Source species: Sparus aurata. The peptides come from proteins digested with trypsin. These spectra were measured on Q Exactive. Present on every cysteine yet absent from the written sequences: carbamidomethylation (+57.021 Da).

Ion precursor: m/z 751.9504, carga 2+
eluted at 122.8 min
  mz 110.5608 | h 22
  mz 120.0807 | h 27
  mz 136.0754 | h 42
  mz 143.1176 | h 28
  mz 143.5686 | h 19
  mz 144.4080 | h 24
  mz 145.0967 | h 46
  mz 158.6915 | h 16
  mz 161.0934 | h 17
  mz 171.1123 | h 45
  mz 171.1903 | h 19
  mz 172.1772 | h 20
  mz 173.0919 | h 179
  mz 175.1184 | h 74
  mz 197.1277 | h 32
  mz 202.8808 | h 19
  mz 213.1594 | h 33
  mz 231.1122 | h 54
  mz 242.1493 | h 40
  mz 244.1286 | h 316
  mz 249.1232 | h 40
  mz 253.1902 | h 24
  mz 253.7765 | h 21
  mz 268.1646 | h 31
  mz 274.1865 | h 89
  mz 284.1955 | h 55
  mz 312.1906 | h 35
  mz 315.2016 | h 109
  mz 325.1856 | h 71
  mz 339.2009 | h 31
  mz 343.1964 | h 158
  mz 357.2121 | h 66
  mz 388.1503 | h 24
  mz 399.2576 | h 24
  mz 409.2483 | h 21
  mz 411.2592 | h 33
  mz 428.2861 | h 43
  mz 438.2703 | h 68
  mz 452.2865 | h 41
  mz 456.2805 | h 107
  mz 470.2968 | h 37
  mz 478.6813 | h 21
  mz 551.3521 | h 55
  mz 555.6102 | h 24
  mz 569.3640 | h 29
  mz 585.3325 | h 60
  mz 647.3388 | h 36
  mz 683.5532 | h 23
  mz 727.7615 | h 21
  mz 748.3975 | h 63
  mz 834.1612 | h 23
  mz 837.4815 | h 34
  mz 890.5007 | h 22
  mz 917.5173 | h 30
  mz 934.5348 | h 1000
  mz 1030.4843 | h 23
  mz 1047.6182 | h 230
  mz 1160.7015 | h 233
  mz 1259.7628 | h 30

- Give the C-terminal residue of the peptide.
  The residue is arginine (R).

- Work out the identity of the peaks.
  175.1184  y1
837.4815  y7
934.5348  y8
1047.6182  y9
1160.7015  y10
1259.7628  y11
173.0919  b2
244.1286  b3
343.1964  b4
456.2805  b5
569.3640  b6
325.1856  b4-H2O
438.2703  b5-H2O
551.3521  b6-H2O
145.0967  a2
315.2016  a4
428.2861  a5
143.1176  int AV-CO
171.1123  int AV
213.1594  int VL
242.1493  int AAV
284.1955  int AVL
312.1906  int LPT
647.3388  int PTTAYI
136.0754  immonium Y

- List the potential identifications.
    TAAVLLPTTAYILR 99%